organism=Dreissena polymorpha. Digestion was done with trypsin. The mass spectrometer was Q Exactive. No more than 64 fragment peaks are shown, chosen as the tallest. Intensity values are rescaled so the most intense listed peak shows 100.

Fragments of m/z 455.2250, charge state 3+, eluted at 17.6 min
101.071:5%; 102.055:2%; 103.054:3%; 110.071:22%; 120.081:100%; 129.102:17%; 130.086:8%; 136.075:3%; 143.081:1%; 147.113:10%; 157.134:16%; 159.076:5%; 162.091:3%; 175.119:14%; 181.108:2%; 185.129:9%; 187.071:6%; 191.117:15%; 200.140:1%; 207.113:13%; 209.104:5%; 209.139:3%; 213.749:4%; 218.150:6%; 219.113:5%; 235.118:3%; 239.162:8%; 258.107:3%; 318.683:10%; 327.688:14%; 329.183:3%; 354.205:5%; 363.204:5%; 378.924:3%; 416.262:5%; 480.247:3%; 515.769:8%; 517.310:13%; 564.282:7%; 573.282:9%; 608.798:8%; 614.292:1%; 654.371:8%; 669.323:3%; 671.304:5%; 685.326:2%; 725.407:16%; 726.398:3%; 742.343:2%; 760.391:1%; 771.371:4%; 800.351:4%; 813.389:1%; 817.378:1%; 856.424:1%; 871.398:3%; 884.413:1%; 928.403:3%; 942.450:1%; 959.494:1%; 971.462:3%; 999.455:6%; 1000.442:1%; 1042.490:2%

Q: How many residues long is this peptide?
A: Its length is 12 residues.

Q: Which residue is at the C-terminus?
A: Lysine (K).

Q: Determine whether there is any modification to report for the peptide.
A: None.

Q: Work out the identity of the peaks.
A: {"147.113": "y1 +K", "218.150": "y2 +A", "760.391": "y6", "959.494": "y8 +AQ", "480.247": "y8²⁺", "515.769": "y9²⁺ +A", "573.282": "y10²⁺ +D", "608.798": "y11²⁺ +A", "219.113": "b2 +FA", "129.102": "y1-H2O", "130.086": "y1-NH3", "200.140": "y2-H2O", "329.183": "y3-NH3", "942.450": "y8-NH3", "564.282": "y10-H2O²⁺", "871.398": "b8-H2O", "1000.442": "b9-H2O", "191.117": "a2", "143.081": "internal AA", "159.076": "internal AD-CO", "187.071": "internal AD", "258.107": "internal EQ", "101.071": "imm. Q", "102.055": "imm. E", "120.081": "imm. F"}

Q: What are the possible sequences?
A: FADAAQREEQAK (near certain)